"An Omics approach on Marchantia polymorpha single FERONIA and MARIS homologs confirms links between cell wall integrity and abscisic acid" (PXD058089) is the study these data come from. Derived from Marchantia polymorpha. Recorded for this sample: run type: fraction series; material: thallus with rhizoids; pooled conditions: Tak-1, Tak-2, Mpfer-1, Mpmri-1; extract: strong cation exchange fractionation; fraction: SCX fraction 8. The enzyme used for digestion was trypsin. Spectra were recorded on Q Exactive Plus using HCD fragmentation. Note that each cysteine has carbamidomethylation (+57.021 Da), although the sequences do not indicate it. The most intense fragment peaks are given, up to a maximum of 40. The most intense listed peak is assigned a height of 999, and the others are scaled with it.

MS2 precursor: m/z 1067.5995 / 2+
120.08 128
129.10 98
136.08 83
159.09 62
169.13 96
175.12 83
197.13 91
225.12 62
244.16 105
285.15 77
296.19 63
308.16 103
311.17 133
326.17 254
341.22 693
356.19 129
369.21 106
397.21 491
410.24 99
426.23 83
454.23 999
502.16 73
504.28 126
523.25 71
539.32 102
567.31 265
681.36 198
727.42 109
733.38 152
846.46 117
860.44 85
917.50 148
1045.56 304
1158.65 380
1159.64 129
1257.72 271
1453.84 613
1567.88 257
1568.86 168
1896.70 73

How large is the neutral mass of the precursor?
2133.184 Da, from (m/z − 1.00728) × 2.

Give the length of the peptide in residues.
20 residues in total.

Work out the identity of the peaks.
454.23 = b5, 341.22 = y3, 1453.84 = y13, 397.21 = b4, 1158.65 = y10, 1045.56 = y9, 1257.72 = y11, 567.31 = b6, 1567.88 = y14, 326.17 = b3, 681.36 = b7, 733.38 = y6, 917.50 = y8, 311.17 = internal-NPV, 356.19 = internal-AGLN, 504.28 = y4, 846.46 = y7, 727.42 = y13^2, 369.21 = a4, 244.16 = y2, 308.16 = b3-H2O, 539.32 = a6, 410.24 = internal-NPVV, 129.10 = y1-H2O, 169.13 = internal-PV-CO, 197.13 = internal-PV, 136.08 = imm. Y, 426.23 = a5, 285.15 = internal-GLN, 296.19 = internal-PVV

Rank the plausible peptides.
(pyro)-QTLAGLNPVVIQALTQYPPK
Certainty: 99%

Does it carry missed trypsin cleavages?
No, none.

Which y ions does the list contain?
y2, y3, y4, y6, y7, y8, y9, y10, y11, y13 and y14.

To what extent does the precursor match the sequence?
Calculated m/z: 1067.5990; error: +0.5 ppm.